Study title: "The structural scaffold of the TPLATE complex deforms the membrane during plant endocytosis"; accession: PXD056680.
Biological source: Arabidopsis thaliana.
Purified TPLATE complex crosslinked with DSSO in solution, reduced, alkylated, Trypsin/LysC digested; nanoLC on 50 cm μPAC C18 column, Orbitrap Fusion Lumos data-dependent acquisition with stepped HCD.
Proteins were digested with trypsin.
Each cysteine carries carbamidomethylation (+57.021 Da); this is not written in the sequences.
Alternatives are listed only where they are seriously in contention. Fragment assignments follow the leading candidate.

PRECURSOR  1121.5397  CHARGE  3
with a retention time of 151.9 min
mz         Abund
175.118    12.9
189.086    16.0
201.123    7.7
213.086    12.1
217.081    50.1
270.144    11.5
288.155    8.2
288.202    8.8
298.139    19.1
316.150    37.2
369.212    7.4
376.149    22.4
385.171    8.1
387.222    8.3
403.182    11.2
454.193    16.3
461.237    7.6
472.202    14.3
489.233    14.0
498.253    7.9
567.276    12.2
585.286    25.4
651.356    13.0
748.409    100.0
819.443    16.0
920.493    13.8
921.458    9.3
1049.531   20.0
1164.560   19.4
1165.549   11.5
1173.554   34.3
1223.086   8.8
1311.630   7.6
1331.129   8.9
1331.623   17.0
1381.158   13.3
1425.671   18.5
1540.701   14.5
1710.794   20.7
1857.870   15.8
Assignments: 175.118 y1 +R, 288.202 y2 +L, 651.356 y5 +PHE, 748.409 y6 +P, 819.443 y7 +A, 920.493 y8 +T, 1049.531 y9 +E, 1164.560 y10 +D, 1311.630 y11 +F, 1425.671 y12 +N, 1540.701 y13 +D, 1710.794 y15 +GL, 1857.870 y16 +F, 1173.554 y20++, 1223.086 y21++ +V, 1331.129 y23++ +SE, 217.081 b2 +SE, 316.150 b3 +V, 403.182 b4 +S, 298.139 b3-H2O, 385.171 b4-H2O, 472.202 b5-H2O, 585.286 b6-H2O, 189.086 a2, 288.155 a3, 201.123 int. SI, 213.086 int. PD, 270.144 int. TAP, 376.149 int. PDY, 387.222 int. VSSI, 489.233 int. PDYL, 1331.623 y23++ isotope
Peptide call: SEVSSIVSEVPDYLFGLDNFDETAPPHELR, 99%
Modified residues: none; Molecular formula: C150H224N36O52; Precursor error: -0.5 ppm; Bond coverage: 19 of 29; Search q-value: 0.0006; Neutral mass: 3361.597 Da